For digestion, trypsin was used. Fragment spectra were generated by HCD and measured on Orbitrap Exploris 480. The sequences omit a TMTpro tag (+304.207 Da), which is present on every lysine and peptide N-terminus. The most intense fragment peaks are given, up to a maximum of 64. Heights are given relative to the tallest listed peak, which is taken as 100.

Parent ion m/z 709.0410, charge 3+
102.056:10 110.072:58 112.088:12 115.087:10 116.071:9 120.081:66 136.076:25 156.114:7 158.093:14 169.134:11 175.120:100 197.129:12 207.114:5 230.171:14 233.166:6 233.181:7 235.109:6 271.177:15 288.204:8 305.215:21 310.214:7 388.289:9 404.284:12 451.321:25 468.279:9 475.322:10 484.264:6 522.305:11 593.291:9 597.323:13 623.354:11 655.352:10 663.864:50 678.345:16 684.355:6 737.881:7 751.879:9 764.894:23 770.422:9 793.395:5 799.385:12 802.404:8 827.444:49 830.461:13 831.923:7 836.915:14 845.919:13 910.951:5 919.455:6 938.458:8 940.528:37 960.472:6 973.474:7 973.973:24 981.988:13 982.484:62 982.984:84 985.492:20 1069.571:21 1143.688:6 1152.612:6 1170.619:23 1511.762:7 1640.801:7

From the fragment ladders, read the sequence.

For precursor m/z 709.0410 and charge 3+: neutral mass 2124.101 Da.

y series | from C-terminus | start H2O + H+ (19.018):
y1 175.120: +156.102 = R
y2 288.204: +113.084 = L/I
y4 522.305: +234.101 = a gap that may be A + Y, or F + S, or H + P (this step gives no order)
y5 623.354: +101.049 = T
y6 770.422: +147.068 = F
y7 827.444: +57.022 = G
y8 940.528: +113.084 = L/I
y9 1069.571: +129.043 = E
y10 1170.619: +101.048 = T
Between the last y ion and the whole peptide (MH+): 954.49 = a stretch that the mass alone does not identify

Reading from the N-terminal end, the b series starts at a proton (1.007):
b1 468.279: +467.272 = Y with the terminal +304.21
b2 597.323: +129.044 = E
b3 684.355: +87.032 = S
b4 799.385: +115.030 = D

The complement of y 1170.619 lies 156.11 from b 799.385: R

Combined: YESDRTELGFT{234.101}LR. These steps give only the mass of each gap. Each L may be isoleucine.

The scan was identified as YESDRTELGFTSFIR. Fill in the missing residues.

Gap 234.101 -> SF (234.100)
Total: 2124.081 Da calculated, 2124.101 Da from the precursor.

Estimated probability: 0.99
Peak labels:
102.056 imm. E
112.088 imm. R-NH3
120.081 imm. F
136.076 imm. Y
158.093 y1-NH3
175.120 y1
207.114 int(SF-CO)
235.109 int(SF)
271.177 y2-NH3
288.204 y2
305.215 tag ion
468.279 b1
522.305 y4
593.291 b7 2+
597.323 b2
623.354 y5
655.352 y11-NH3 2+
663.864 y11 2+
678.345 b9 2+
684.355 b3
751.879 b10 2+
764.894 y13 2+
770.422 y6
793.395 b11-H2O 2+
799.385 b4
802.404 b11 2+
827.444 y7
836.915 b12-H2O 2+
845.919 b12 2+
919.455 b13 2+
938.458 b5-NH3
940.528 y8
1069.571 y9
1152.612 y10-H2O
1170.619 y10
1511.762 y13-NH3
1640.801 y14-NH3